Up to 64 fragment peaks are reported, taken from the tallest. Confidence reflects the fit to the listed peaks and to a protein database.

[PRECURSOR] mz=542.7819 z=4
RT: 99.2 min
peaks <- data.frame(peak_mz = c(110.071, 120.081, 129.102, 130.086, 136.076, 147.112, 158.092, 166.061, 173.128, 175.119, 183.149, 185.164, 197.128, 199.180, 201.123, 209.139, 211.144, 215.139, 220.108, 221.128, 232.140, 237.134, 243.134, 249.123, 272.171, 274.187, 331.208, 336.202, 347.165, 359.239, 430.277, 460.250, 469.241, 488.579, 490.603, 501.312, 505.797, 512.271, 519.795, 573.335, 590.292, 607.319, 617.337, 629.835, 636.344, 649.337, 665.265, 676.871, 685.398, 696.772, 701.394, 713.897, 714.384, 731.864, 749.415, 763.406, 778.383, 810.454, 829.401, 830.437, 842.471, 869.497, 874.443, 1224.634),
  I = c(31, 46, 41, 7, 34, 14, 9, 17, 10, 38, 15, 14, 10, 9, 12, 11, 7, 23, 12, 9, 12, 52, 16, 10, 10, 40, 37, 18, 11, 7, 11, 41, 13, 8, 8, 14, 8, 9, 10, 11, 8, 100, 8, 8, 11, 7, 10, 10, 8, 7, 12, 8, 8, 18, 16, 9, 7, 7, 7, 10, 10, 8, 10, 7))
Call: VHVLTHTLHYGM[Oxidation]GVFEGVR, probability 99%
PTMs: oxidation on M12
Elemental formula: C98H150N28O26S
Matched intensity: 54%
Backbone bonds with an ion: 11 of 18
Measured neutral mass: 2167.098 Da
Residues whose order the peaks leave open: V1-H2, L4-H9, Y10-G11
Ion assignments:
607.319  y5
237.134  b2
120.081  imm. F
460.250  y4
274.187  y2
175.119  y1
331.208  y3
136.076  imm. Y
110.071  imm. H
215.139  int(LT)
336.202  b3
731.864  b13++
469.241  b12+++
209.139  a2
197.128  int(LT-H2O)
519.795  b9++
763.406  y7
158.092  y1-NH3
629.835  b11++
590.292  y5-NH3

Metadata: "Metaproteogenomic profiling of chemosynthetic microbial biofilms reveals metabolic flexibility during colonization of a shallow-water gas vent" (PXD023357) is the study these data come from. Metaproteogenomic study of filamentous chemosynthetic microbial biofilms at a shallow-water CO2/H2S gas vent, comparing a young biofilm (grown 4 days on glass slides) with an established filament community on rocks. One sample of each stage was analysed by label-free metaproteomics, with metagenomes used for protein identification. Conditions of this sample: organism: microbial mat metagenome (Epsilon- and Gammaproteobacteria); material: filamentous microbial biofilm; setting: shallow-water marine gas vent, about 3 m depth; extract: total protein, Laemmli buffer and urea, in-gel trypsin digest; method: label-free nanoLC-MS/MS, C18, Q Exactive HF, data-dependent acquisition. The protease used was trypsin.